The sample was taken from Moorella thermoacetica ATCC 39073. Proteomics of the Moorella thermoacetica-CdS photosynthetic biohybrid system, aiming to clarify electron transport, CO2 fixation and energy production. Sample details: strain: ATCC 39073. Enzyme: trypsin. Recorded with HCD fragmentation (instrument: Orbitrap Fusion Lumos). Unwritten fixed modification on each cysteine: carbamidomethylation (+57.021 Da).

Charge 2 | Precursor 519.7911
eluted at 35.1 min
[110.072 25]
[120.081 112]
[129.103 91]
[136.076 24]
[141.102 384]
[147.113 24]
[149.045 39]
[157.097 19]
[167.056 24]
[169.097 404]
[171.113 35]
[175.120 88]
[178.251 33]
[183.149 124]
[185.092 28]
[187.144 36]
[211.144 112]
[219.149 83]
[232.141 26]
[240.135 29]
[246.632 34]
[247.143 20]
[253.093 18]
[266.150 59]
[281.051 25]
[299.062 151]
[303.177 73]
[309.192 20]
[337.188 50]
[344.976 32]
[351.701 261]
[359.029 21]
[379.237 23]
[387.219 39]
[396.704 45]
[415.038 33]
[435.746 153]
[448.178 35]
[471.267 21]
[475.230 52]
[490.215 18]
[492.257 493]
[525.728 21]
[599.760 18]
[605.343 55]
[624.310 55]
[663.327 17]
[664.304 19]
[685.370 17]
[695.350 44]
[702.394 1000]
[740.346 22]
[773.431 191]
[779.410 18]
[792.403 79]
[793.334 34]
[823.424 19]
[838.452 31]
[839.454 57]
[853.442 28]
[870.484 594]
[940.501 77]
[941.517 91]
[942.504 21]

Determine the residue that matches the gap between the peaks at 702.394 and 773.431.
Gap 71.037: alanine (A), residue mass 71.037.

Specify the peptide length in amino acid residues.
10 amino acid residues.

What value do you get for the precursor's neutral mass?
By the relation M = (m/z − 1.00728) × 2, M is 1037.568 Da.

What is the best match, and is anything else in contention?
1. PAPAPLPGYR: 0.99

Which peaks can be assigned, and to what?
- 175.12: y1
- 492.26: y4
- 605.34: y5
- 303.18: y5^2
- 702.39: y6
- 351.70: y6^2
- 773.43: y7
- 387.22: y7^2
- 870.48: y8
- 435.75: y8^2
- 941.52: y9
- 471.27: y9^2
- 169.10: b2
- 266.15: b3
- 337.19: b4
- 475.23: y4-NH3
- 685.37: y6-NH3
- 141.10: a2
- 309.19: a4
- 183.15: internal-PL-CO
- 211.14: internal-PL
- 240.14: internal-APA
- 379.24: internal-PAPL
- 136.08: imm. Y

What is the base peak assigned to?
m/z 702.394: y6, the last 6 residues (PLPGYR), charge 1+.

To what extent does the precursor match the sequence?
Error +1.8 ppm vs. calculated m/z 519.7902.